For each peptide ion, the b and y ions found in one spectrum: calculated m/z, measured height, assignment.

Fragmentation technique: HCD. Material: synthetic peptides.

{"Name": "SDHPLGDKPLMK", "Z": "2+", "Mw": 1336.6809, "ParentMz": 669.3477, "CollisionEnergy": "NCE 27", "peaks": [[147.113, 158, "y1"], [278.153, 105, "y2"], [340.125, 683, "b3"], [437.178, 105, "b4"], [488.290, 158, "y4"], [499.789, 105, "y9(2+)"], [550.262, 105, "b5"], [568.318, 421, "y10(2+)"], [596.295, 53, "b11(2+)"], [616.385, 210, "y5"], [722.310, 158, "b7"], [788.433, 105, "y7"], [850.405, 105, "b8"], [901.518, 105, "y8"], [998.570, 999, "y9"], [1191.583, 53, "b11"]]}

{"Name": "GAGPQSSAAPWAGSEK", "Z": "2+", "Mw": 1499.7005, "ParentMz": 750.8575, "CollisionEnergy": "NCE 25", "peaks": [[283.140, 120, "b4"], [363.187, 80, "y3"], [411.199, 70, "b5"], [420.209, 190, "y4"], [491.246, 160, "y5"], [498.231, 120, "b6"], [585.263, 60, "b7"], [656.300, 60, "b8"], [658.318, 809, "y13(2+)"], [677.325, 50, "y6"], [686.828, 659, "y14(2+)"], [722.347, 60, "y15(2+)"], [727.337, 280, "b9"], [774.378, 999, "y7"], [845.415, 430, "y8"], [916.452, 370, "y9"], [1003.484, 519, "y10"], [1010.469, 60, "b11"], [1090.516, 490, "y11"], [1218.575, 120, "y12"]]}

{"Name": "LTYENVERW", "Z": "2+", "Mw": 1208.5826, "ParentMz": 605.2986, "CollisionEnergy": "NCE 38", "peaks": [[205.097, 80, "y1"], [215.139, 260, "b2"], [361.198, 290, "y2"], [490.241, 220, "y3"], [589.309, 190, "y4"], [703.352, 799, "y5"], [832.395, 799, "y6"], [995.458, 999, "y7"], [1096.506, 390, "y8"]]}

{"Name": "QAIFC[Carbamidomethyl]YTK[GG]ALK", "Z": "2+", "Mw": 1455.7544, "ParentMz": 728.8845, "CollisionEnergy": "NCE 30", "peaks": [[147.113, 220, "y1"], [200.103, 589, "b2"], [260.197, 110, "y2"], [313.187, 569, "b3"], [331.234, 140, "y3"], [460.255, 60, "b4"], [499.260, 120, "y7(2+)"], [572.795, 200, "y8(2+)"], [573.372, 190, "y4"], [629.337, 30, "y9(2+)"], [674.420, 300, "y5"], [837.483, 619, "y6"], [997.514, 859, "y7"], [1144.582, 999, "y8"], [1257.666, 350, "y9"], [1328.703, 60, "y10"]]}

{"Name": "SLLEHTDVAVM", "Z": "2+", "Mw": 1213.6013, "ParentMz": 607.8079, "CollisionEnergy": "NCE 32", "peaks": [[150.058, 509, "y1"], [201.123, 60, "b2"], [249.127, 210, "y2"], [533.282, 20, "b10(2+)"], [580.309, 100, "b5"], [681.357, 70, "b6"], [796.384, 260, "b7"], [895.452, 480, "b8"], [966.489, 999, "b9"], [1065.557, 160, "b10"]]}

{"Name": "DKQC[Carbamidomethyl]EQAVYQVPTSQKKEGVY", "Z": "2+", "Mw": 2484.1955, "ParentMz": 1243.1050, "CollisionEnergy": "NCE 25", "peaks": [[372.188, 30, "b3"], [532.218, 50, "b4"], [595.309, 190, "y5"], [661.261, 90, "b5"], [723.404, 80, "y6"], [789.320, 90, "b6"], [851.462, 50, "y7"], [860.357, 110, "b7"], [938.494, 70, "y8"], [959.425, 360, "b8"], [1010.002, 220, "b17(2+)"], [1057.515, 80, "y18(2+)"], [1074.523, 340, "b18(2+)"], [1103.034, 110, "b19(2+)"], [1121.544, 90, "y19(2+)"], [1122.488, 160, "b9"], [1136.595, 999, "y10"], [1152.568, 939, "b20(2+)"], [1185.592, 340, "y20(2+)"], [1250.547, 160, "b10"], [1349.615, 410, "b11"], [1363.722, 60, "y12"], [1526.785, 60, "y13"]]}

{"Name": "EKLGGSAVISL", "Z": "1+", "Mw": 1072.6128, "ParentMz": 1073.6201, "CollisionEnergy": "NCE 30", "peaks": [[219.134, 70, "y2"], [258.145, 240, "b2"], [371.229, 310, "b3"], [428.250, 120, "b4"], [485.272, 749, "b5"], [572.304, 280, "b6"], [643.341, 420, "b7"], [742.409, 999, "b8"], [855.493, 819, "b9"], [942.525, 260, "b10"]]}

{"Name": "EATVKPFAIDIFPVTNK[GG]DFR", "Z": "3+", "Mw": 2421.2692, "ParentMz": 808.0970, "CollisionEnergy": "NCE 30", "peaks": [[175.119, 20, "y1"], [201.087, 30, "b2"], [302.135, 40, "b3"], [322.187, 220, "y2"], [401.203, 40, "b4"], [447.725, 20, "y6(2+)"], [497.259, 10, "y7(2+)"], [529.298, 20, "b5"], [536.787, 180, "b10(2+)"], [545.786, 500, "y8(2+)"], [593.329, 20, "b11(2+)"], [619.320, 170, "y9(2+)"], [679.352, 30, "y4"], [773.419, 10, "b7"], [793.395, 80, "y5"], [844.456, 60, "b8"], [894.443, 260, "y6"], [947.497, 20, "y15(2+)"], [957.540, 40, "b9"], [993.511, 130, "y7"], [1011.544, 10, "y16(2+)"], [1072.567, 450, "b10"], [1090.564, 999, "y8"], [1185.651, 120, "b11"], [1237.632, 130, "y9"], [1332.720, 60, "b12"], [1350.716, 10, "y10"], [1465.743, 10, "y11"]]}